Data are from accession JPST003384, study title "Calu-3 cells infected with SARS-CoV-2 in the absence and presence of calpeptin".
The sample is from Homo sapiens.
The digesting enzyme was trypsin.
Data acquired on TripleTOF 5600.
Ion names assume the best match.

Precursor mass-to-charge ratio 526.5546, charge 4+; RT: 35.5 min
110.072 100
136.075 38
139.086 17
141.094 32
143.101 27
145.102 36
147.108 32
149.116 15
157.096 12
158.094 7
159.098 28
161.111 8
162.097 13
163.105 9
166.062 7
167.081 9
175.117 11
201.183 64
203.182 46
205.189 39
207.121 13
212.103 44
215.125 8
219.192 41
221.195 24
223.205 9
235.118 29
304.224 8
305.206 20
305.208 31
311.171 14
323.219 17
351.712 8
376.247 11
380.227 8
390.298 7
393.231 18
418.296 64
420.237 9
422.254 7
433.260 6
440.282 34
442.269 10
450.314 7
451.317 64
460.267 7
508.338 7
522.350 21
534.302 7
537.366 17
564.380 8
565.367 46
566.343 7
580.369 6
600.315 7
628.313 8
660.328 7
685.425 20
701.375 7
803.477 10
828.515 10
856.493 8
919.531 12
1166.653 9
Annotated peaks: 451.32 (y1+), 522.35 (y2+), 685.43 (y3+), 919.53 (y5+), 460.27 (y5++), 418.30 (b1+), 565.37 (b2+), 351.71 (b3++), 803.48 (b4+), 393.23 (b4-H2O++), 856.49 (b5-H2O+), 534.30 (b7-H2O++), 1166.65 (b8-H2O+), 701.38 (b10-NH3++), 390.30 (a1+), 537.37 (a2+), 311.17 (int PNV), 110.07 (H immonium), 136.08 (Y immonium)
Likeliest peptide: [iTRAQ8plex]-LFHTAPNVPHYAK[iTRAQ8plex]
Certainty: 99%
Alternatives: -
Molecular formula: C85[13C]14H151N25[15N]2O23; Calculated mass: 2102.1887 Da; Backbone bonds with an ion: 8 of 12; Taxon: Homo sapiens; Precursor neutral mass: 2102.189 Da; Residues the ladder does not order: A5-V8, P9-H10